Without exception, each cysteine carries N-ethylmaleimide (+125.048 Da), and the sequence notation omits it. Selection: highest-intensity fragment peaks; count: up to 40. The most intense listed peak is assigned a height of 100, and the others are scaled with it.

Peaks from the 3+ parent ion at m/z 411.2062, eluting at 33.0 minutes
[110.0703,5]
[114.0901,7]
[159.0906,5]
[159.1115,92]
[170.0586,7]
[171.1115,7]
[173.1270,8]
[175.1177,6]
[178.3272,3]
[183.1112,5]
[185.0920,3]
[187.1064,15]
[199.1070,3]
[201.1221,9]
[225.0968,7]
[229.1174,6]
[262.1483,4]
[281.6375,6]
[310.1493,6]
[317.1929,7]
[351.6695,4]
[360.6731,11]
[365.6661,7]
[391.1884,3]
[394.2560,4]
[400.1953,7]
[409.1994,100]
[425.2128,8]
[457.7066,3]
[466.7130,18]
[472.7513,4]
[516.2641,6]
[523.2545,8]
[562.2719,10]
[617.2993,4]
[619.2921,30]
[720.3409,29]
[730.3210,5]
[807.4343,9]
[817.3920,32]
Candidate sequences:
  SVLDPTGHYSR (confidence 99%)
Theoretical neutral mass: 1230.5993 Da; Precursor mass error: -2.1 ppm; Matched intensity: 81%; Bond coverage: 9 of 10; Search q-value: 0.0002; Order not fixed by the main ion series: S1-V2
Peak identities: 175.1177 = y1; 262.1483 = y2; 425.2128 = y3; 562.2719 = y4; 281.6375 = y4++; 619.2921 = y5; 310.1493 = y5++; 720.3409 = y6; 360.6731 = y6++; 817.3920 = y7; 409.1994 = y7++; 466.7130 = y8++; 523.2545 = y9++; 187.1064 = b2; 351.6695 = y6-H2O++; 400.1953 = y7-H2O++; 457.7066 = y8-H2O++; 159.1115 = a2; 171.1115 = internal-PT-CO; 199.1070 = internal-PT; 201.1221 = internal-LD-CO; 229.1174 = internal-LD; 110.0703 = Imm-H

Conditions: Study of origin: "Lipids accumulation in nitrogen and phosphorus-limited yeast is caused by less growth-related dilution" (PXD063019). The study covers Yarrowia lipolytica and Rhodotorula toruloides. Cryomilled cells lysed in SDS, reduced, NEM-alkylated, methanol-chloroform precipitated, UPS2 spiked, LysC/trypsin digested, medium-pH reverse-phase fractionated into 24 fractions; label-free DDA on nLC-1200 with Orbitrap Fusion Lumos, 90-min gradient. Sample conditions: strain: IFO0880; material: cells; method: label-free data-dependent acquisition, Orbitrap Fusion Lumos. Enzyme used for proteolysis: trypsin. Acquired with HCD fragmentation.